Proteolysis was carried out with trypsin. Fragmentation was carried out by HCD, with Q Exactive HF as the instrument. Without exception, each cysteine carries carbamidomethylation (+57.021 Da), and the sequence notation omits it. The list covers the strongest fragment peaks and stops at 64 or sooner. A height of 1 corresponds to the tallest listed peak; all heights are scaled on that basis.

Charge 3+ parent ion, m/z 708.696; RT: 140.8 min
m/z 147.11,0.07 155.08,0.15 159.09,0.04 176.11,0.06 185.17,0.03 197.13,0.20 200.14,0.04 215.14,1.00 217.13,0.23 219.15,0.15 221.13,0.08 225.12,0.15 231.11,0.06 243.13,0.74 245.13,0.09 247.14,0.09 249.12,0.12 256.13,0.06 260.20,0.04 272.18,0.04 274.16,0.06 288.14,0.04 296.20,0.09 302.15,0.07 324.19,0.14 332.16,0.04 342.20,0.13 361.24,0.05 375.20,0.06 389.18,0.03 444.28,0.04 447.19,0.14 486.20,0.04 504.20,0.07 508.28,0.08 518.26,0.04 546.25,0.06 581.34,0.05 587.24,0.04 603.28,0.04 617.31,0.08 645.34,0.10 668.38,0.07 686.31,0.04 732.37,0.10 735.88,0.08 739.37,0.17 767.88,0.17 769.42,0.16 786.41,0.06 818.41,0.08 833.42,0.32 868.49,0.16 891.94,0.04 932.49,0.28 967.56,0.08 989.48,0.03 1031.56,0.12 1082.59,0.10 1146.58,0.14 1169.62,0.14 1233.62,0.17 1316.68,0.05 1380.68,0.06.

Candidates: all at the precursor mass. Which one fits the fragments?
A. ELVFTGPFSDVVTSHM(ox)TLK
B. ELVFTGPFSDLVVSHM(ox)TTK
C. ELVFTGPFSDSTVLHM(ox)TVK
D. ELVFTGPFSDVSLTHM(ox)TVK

A (ELVFTGPFSDVVTSHM(ox)TLK). In terms of matched b and y ions, the counts are 20 for A, 13 for B, 13 for C and 15 for D.

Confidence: confident
Peak assignments: 147.11 -> y1 | 155.08 -> internal-GP | 215.14 -> a2 | 217.13 -> internal-PF-CO | 219.15 -> internal-VF-CO | 221.13 -> internal-FT-CO | 225.12 -> b2-H2O | 231.11 -> internal-FT-H2O | 243.13 -> b2 | 245.13 -> internal-PF | 247.14 -> internal-VF | 249.12 -> internal-FT | 256.13 -> internal-TGP | 260.20 -> y2 | 302.15 -> internal-GPF | 324.19 -> b3-H2O | 332.16 -> internal-PFS | 342.20 -> b3 | 361.24 -> y3 | 389.18 -> internal-GPFS | 444.28 -> y4-CH4SO | 447.19 -> internal-PFSD | 508.28 -> y4 | 546.25 -> internal-PFSDV | 581.34 -> y5-CH4SO | 617.31 -> y11++ | 645.34 -> y5 | 668.38 -> y6-CH4SO | 732.37 -> y6 | 735.88 -> y14-CH4SO++ | 739.37 -> y13++ | 767.88 -> y14++ | 769.42 -> y7-CH4SO | 786.41 -> y15-CH4SO++ | 818.41 -> y15++ | 833.42 -> y7 | 868.49 -> y8-CH4SO | 891.94 -> y16++ | 932.49 -> y8 | 967.56 -> y9-CH4SO | 989.48 -> b18++ | 1031.56 -> y9 | 1082.59 -> y10-CH4SO | 1146.58 -> y10 | 1169.62 -> y11-CH4SO | 1233.62 -> y11 | 1316.68 -> y12-CH4SO | 1380.68 -> y12